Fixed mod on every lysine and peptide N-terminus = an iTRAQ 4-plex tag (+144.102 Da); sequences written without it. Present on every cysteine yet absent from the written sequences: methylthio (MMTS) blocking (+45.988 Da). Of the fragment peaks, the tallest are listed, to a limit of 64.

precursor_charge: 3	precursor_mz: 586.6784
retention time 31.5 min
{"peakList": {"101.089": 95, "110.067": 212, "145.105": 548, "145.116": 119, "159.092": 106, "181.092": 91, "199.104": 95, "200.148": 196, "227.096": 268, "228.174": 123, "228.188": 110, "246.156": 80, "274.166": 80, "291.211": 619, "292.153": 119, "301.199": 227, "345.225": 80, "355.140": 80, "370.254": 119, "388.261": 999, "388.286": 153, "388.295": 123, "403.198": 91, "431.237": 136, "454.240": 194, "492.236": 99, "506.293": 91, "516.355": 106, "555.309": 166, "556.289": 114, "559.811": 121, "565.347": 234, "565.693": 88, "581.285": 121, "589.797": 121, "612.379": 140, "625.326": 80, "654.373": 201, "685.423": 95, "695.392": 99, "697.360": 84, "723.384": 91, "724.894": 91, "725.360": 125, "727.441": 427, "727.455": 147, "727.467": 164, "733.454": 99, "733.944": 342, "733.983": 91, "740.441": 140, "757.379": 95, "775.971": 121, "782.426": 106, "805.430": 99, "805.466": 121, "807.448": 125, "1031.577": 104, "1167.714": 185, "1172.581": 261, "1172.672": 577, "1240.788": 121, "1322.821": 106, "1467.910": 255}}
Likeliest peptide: M(+15.99)PEIQKPELPK
Confidence: 99%
Chemical formula: C71[13C]9H136N17[15N]3O21S
Mass error: +0.6 ppm
Cleavages seen: 6 of 10
Precursor neutral mass: 1757.013 Da
Matched peaks:
* 291.211 = y1
* 388.261 = y2
* 727.441 = y5
* 1240.788 = y8
* 685.423 = y9^2
* 733.944 = y10^2
* 1031.577 = b6
* 370.254 = y2-H2O
* 612.379 = y4-H2O
* 454.240 = b3-CH4SO
* 565.347 = parent-CH4SO^3
* 740.441 = internal-PEIQK

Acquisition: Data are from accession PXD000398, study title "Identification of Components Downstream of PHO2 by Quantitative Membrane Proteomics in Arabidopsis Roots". Biological source: Arabidopsis thaliana. The study searched for proteins downstream of the ubiquitin-conjugating enzyme PHO2 in Arabidopsis roots. It used iTRAQ-labelled quantitative membrane proteomics, comparing wild type and the pho2 mutant under two phosphate growth conditions, with SCX-fractionated replicate sets. Conditions of this sample: material: root; fraction: SCX fraction 48. The proteins were cleaved with trypsin. What were the spectra measured on? TripleTOF 5600.